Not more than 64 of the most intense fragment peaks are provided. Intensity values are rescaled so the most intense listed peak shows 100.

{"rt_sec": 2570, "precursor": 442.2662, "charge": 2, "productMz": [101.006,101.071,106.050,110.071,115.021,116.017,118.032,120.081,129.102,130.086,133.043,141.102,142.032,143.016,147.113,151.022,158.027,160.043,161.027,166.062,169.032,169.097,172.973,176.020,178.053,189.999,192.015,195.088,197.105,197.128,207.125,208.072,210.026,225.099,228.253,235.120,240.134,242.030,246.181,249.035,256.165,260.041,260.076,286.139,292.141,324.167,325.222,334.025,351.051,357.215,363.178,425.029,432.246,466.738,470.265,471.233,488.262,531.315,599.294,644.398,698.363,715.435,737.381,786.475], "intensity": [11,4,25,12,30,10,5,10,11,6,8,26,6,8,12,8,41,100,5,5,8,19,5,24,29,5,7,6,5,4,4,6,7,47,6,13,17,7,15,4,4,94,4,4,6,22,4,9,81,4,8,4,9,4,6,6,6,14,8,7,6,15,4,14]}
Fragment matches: {"147.113": "y(1) +K", "246.181": "y(2) +V", "432.246": "y(4) +GE", "531.315": "y(5) +V", "644.398": "y(6) +I", "715.435": "y(7) +A", "786.475": "y(8) +A", "169.097": "b(2) +PA", "240.134": "b(3) +A", "129.102": "y(1)-H2O", "130.086": "y(1)-NH3", "357.215": "y(3)-H2O", "141.102": "a(2)"}
Candidate: PAAIVGEVK
Match confidence: near certain, 99%
Chemical formula: C40H70N10O12 | Precursor error: +0.4 ppm | Explained intensity: 18% | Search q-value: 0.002 | Termini: one end was not made by the enzyme | Stretches of unproven order: G6-E7

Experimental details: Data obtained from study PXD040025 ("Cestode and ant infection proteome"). Sample origin: Temnothorax nylanderi. Enzyme: trypsin. Spectra from Q Exactive HF, fragmentation method HCD.